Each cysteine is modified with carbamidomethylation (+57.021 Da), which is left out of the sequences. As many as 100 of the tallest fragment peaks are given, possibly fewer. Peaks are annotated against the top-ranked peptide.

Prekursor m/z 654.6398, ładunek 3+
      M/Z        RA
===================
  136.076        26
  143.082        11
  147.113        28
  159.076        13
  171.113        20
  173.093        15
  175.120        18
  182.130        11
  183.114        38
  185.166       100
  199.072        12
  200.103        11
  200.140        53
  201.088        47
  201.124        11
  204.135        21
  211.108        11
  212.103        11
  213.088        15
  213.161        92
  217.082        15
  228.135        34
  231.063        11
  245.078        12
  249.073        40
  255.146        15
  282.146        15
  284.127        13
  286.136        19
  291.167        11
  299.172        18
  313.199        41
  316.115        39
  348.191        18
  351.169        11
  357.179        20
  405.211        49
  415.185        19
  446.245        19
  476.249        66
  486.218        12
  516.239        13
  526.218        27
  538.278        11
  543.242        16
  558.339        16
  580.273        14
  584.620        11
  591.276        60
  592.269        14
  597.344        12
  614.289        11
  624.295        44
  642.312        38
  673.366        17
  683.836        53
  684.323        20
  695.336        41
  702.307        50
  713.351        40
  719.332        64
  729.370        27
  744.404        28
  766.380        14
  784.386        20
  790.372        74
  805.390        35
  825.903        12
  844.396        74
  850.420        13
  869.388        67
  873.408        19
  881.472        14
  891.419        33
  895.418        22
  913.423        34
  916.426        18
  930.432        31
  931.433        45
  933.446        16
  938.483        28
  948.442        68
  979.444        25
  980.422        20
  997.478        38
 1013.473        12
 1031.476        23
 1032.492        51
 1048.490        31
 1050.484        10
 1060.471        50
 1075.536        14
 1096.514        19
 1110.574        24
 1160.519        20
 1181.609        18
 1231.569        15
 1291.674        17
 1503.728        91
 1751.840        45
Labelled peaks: {"y_1 +K": 147.113, "y_2 +G": 204.135, "y_3 +S": 291.167, "y_4 +G": 348.191, "y_5 +G": 405.211, "y_6 +A": 476.249, "y_7 +D": 591.276, "y_8 +Q": 719.332, "y_9 +A": 790.372, "y_10 +T": 891.419, "y_11 +G": 948.442, "b_2 +QV": 228.135, "b_3 +A": 299.172, "b_5 +ED": 543.242, "b_6 +V": 642.312, "b_7 +A": 713.351, "b_8 +A": 784.386, "b_9 +E": 913.423, "y_8-NH3": 702.307, "y_8-H2O++": 351.169, "y_10-H2O": 873.408, "y_11-H2O": 930.432, "y_12-H2O": 1031.476, "y_12-H2O++": 516.239, "y_13-H2O": 1160.519, "y_14-H2O": 1231.569, "b_2-NH3": 211.108, "b_3-NH3": 282.146, "b_5-NH3": 526.218, "b_6-H2O": 624.295, "b_7-H2O": 695.336, "b_8-H2O": 766.380, "b_9-H2O": 895.418, "a_2": 200.140, "int AED": 316.115, "int DVAA": 357.179, "int VAED": 415.185}
Plausible peptides:
1. QVAEDVAAETGTAQDAGGSGK | 99%
Mods: none | Elemental formula: C78H128N24O35 | Protein: DNA ligase-like protein (SRIMR7_08175, A0ABY3YWB2) | Protein's organism: Streptomyces rimosus | Stretches of unproven order: Q1-V2, E4-D5

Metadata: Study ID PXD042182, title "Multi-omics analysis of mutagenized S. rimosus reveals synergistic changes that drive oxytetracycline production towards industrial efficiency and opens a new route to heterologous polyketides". Sample organism: Streptomyces rimosus subsp. rimosus. Experimental condition: material: cells. Digestion of the proteins employed trypsin. For these measurements the instrument was Q Exactive HF. Fragment peaks have been charge-reduced to 1+ wherever their charge could be determined.